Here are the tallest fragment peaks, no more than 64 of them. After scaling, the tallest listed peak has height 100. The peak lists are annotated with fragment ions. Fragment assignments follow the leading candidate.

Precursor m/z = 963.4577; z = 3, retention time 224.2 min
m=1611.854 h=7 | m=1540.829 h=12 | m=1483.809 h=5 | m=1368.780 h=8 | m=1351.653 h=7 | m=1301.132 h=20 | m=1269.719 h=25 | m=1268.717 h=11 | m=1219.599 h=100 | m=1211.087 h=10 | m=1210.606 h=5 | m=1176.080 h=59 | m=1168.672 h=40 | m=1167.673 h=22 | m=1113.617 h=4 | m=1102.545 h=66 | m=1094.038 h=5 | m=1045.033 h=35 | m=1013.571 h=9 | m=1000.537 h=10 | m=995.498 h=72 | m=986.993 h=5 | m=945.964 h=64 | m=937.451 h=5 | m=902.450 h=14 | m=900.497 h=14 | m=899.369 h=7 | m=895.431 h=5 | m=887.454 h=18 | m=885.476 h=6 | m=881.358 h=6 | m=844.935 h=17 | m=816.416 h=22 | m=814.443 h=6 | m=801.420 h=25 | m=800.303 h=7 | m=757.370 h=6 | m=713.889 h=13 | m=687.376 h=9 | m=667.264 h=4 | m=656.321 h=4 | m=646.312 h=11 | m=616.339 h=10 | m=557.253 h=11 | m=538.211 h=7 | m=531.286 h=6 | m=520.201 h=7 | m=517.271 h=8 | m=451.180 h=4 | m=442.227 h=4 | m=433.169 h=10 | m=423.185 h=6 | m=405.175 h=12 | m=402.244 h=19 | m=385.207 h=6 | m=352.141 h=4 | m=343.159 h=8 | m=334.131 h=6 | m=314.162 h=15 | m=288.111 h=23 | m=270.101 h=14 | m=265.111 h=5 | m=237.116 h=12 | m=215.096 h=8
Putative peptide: no confident match
Observed mass: 2887.351 Da

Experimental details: Enzymatic digestion was performed using trypsin. Tandem mass spectra were obtained on Q Exactive by means of HCD fragmentation.